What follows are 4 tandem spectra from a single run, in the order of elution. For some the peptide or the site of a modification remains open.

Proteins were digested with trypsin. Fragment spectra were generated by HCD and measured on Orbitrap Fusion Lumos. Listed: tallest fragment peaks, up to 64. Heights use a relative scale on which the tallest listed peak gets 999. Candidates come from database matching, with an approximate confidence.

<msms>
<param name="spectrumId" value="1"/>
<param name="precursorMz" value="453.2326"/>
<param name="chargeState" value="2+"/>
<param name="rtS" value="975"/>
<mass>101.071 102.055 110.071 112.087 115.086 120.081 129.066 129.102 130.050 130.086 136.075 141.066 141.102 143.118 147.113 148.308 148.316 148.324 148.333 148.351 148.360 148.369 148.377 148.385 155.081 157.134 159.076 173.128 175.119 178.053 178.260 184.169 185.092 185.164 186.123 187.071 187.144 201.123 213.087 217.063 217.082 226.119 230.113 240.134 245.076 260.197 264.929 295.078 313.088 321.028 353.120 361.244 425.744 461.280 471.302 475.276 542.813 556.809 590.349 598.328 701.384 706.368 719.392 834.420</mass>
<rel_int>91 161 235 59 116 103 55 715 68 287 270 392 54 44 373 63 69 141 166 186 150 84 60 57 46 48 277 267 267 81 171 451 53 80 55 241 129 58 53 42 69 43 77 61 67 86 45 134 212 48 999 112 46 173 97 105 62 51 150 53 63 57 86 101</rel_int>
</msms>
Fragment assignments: y1 +K 147.11, y2 +L 260.20, y3 +T 361.24, y5 +TQ 590.35, y6 +E 719.39, y7 +D 834.42, b2 +AD 187.07, y1-H2O 129.10, y1-NH3 130.09, y6-H2O 701.38, a2 159.08, Imm-Q 101.07, Imm-E 102.06
Best match: ADETQTLK
Posterior probability: 95%
Competing matches: none in contention
Molecular formula: C37H64N10O16 | Calculated monoisotopic mass: 904.4502 Da | Explained intensity: 29% | Cleavages seen: 6 of 7

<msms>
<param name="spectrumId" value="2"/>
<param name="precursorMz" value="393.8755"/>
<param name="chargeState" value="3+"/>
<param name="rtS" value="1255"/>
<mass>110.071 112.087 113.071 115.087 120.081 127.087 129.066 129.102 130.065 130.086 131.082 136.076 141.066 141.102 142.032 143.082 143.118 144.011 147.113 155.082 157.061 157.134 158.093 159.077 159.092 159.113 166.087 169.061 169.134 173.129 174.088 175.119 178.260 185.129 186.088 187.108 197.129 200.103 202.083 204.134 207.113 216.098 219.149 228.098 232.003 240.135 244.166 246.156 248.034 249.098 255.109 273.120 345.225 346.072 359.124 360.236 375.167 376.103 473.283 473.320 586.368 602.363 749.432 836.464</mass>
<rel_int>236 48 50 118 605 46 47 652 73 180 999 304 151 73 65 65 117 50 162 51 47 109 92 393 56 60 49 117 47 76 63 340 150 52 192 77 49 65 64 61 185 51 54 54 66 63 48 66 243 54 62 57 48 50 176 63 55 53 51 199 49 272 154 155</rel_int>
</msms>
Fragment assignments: y1 +K 147.11, y2 +G 204.13, y3 +R 360.24, y4 +I 473.32, y5 +E 602.36, y6 +F 749.43, y7 +S 836.46, b2 +SA 159.08, y1-H2O 129.10, y1-NH3 130.09, y2-NH3 187.11, b2-H2O 141.07, a2 131.08, AA-CO internal 115.09, AA internal 143.08, AN-CO internal 158.09, NS-CO internal 174.09, AN internal 186.09, NS internal 202.08, ANS-H2O internal 255.11, ANS internal 273.12, Imm-R-NH3 112.09, Imm-F 120.08
Best match: SAANSFEIRGK
Posterior probability: 99%
Competing matches: none in contention
Molecular formula: C50H82N16O17 | Calculated monoisotopic mass: 1178.6044 Da | Explained intensity: 57% | Cleavages seen: 8 of 10

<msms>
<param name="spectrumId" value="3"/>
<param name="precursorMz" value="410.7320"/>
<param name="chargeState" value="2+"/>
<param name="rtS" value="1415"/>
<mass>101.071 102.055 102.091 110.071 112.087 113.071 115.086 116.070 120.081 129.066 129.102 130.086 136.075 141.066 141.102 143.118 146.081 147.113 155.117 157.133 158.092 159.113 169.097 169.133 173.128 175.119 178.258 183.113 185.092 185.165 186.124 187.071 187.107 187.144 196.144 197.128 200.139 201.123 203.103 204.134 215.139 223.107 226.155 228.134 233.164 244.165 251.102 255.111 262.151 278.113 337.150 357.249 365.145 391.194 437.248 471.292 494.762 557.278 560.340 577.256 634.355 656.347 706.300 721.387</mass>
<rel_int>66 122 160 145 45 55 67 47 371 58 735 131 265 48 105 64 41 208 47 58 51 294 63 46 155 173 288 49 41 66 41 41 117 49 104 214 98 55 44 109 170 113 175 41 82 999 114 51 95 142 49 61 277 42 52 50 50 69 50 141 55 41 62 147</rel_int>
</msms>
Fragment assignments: y1 +K 147.11, y2 +P 244.17, y3 +I 357.25, y4 +N 471.29, y5 +Y 634.36, y6 +S 721.39, b2 +VS 187.11, y1-H2O 129.10, y1-NH3 130.09, y2-H2O 226.16, b2-H2O 169.10, a2 159.11, SYN internal 365.15, YNI internal 391.19, Imm-Y 136.08
Best match: VSYNIPK
Posterior probability: 98%
Competing matches: none in contention
Molecular formula: C38H61N9O11 | Calculated monoisotopic mass: 819.4491 Da | Explained intensity: 45% | Cleavages seen: 6 of 6

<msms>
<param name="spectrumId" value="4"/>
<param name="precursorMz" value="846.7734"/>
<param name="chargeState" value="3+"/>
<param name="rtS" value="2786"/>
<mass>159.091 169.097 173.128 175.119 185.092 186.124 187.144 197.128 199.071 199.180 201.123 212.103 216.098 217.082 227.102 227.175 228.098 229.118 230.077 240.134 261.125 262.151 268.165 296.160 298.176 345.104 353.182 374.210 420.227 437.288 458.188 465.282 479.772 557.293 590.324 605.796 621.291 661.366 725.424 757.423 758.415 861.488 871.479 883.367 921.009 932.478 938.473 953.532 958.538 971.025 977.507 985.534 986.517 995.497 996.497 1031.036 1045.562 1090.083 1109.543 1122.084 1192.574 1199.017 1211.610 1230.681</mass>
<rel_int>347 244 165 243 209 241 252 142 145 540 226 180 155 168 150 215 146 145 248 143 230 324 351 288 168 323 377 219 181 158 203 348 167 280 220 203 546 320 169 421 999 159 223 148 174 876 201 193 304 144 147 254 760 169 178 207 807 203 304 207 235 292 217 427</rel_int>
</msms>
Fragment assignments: y5 621.29, y13++ 757.42, y15++ +ID 871.48, y16++ +V 921.01, y17++ +E 985.53, y20++ +GSE 1122.08, b3 +[-17.0265]-QAI 296.16, b4 +G 353.18, y5-CH4SO 557.29, y8-NH3++ 479.77, y13-CH4SO++ 725.42, y17-CH4SO++ 953.53, y20-CH4SO++ 1090.08, a3 268.17
Best match: [-17.0265]-QAIGSEEVIDVRPADLLKPEM[+15.9949]TK
Posterior probability: 80%
Competing matches: something unlisted, probability 20%